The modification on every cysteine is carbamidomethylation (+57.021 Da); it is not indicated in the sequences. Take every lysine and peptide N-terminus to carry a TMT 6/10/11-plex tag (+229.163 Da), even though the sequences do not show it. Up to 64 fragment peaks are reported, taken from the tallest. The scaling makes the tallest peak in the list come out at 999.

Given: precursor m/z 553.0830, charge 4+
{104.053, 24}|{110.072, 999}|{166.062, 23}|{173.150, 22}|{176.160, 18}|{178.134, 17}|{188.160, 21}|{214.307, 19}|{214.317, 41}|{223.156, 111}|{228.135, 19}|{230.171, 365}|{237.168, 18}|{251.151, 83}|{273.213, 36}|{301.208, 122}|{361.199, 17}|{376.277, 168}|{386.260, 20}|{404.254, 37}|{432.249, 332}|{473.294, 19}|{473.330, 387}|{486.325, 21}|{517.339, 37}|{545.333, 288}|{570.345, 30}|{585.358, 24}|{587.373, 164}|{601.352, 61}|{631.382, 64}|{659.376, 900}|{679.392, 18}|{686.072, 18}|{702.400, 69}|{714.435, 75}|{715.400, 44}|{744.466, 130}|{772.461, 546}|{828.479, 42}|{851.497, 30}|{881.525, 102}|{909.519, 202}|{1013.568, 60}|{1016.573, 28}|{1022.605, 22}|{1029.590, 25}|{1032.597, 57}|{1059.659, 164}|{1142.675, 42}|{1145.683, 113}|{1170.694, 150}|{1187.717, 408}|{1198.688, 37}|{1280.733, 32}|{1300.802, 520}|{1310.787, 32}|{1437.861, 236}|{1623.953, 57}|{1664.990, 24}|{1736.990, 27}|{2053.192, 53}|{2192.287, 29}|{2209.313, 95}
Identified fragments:
ion	m/z
y1 +K	376.28
y2 +P	473.33
y2++	237.17
y3 +N	587.37
y4 +D	702.40
y5 +K	1059.66
y6 +Q	1187.72
y7 +I	1300.80
y8 +H	1437.86
y10 +NL	1664.99
b1 +A	301.21
b2 +M	432.25
b3 +I	545.33
b4 +N	659.38
b5 +L	772.46
b6 +H	909.52
b7 +I	1022.61
b11	1736.99
y3-NH3	570.35
y6-NH3	1170.69
y6-H2O++	585.36
a1	273.21
a2	404.25
a3	517.34
a4	631.38
a5	744.47
a6	881.53
precursor	2209.31
int(LH-CO)	223.16
int(IN)	228.14
int(LH)	251.15
int(KD)	473.29
int(QK)	486.33
int(QKD)	601.35
int(IQKD)	714.44
int(QKDN)	715.40
M immonium	104.05
H immonium	110.07
cleaved tag	230.17
Top candidate: AMINLHIQKDNPK
Posterior probability: 99%
Not ruled out: -
Calculated monoisotopic mass: 2208.3021 Da; Precursor mass error: +0.3 ppm; Matched intensity: 89%; Bonds covered: 12 of 12; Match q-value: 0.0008; Neutral mass: 2208.303 Da

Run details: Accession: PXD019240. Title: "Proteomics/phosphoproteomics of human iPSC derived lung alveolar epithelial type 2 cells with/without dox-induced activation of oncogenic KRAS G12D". The specimen is from Homo sapiens. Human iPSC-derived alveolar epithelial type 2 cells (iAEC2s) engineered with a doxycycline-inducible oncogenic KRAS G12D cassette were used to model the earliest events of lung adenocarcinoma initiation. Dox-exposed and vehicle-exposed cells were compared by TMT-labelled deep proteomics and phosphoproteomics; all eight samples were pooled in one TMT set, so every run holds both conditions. Experimental condition: strain: iPSC line with NKX2-1 GFP and SFTPC tdTomato reporters; material: iPSC-derived alveolar epithelial type 2 cells; genotype: doxycycline-inducible KRAS G12D in AAVS1; extract: whole proteome; tmt mix: doxycycline vs vehicle. Enzyme: trypsin. Acquisition was done on Q Exactive HF-X. The software merged each recognised isotope cluster into one peak at charge 1.